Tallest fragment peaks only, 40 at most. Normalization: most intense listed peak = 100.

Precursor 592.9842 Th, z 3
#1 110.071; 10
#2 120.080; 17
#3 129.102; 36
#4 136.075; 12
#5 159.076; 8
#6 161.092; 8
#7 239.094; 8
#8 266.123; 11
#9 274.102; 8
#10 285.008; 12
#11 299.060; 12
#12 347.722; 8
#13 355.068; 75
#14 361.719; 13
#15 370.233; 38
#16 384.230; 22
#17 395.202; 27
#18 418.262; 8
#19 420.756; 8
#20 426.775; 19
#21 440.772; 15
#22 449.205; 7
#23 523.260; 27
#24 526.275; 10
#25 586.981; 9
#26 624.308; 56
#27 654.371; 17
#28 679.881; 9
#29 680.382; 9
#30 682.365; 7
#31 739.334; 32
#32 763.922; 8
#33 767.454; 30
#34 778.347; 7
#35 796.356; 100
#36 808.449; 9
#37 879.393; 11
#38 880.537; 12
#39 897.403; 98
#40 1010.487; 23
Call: IKHQFLLTGDTQGRY - 99%
Mods: none | Precursor error: -0.6 ppm | Cleavages seen: 8 of 14 | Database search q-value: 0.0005 | Protein match: Alpha-1B-glycoprotein (A1BG, P04217) | Taxon: Homo sapiens | Precursor neutral mass: 1775.931 Da
Fragment ions: 110.071: H immonium | 120.080: F immonium | 136.075: Y immonium | 159.076: internal TG | 266.123: internal HQ | 274.102: internal TGD | 384.230: b_6++ | 395.202: y_3 | 440.772: b_7++ | 449.205: y_8++ | 523.260: y_4 | 526.275: internal HQFL | 586.981: parent-H2O+++ | 624.308: y_5 | 654.371: b_5 | 739.334: y_6 | 767.454: b_6 | 778.347: y_7-H2O | 796.356: y_7 | 879.393: y_8-H2O | 880.537: b_7 | 897.403: y_8 | 1010.487: y_9

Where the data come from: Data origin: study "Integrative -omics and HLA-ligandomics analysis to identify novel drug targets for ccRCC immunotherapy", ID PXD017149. The sample analysed here came from Homo sapiens. The sample: material: tumor tissue; clinical group: clear cell renal cell carcinoma; extract: HLA class II peptides (Tü39 and L243 immunoprecipitation). The peptides were not produced by a protease digestion step. Fragment spectra were generated by HCD and measured on LTQ Orbitrap.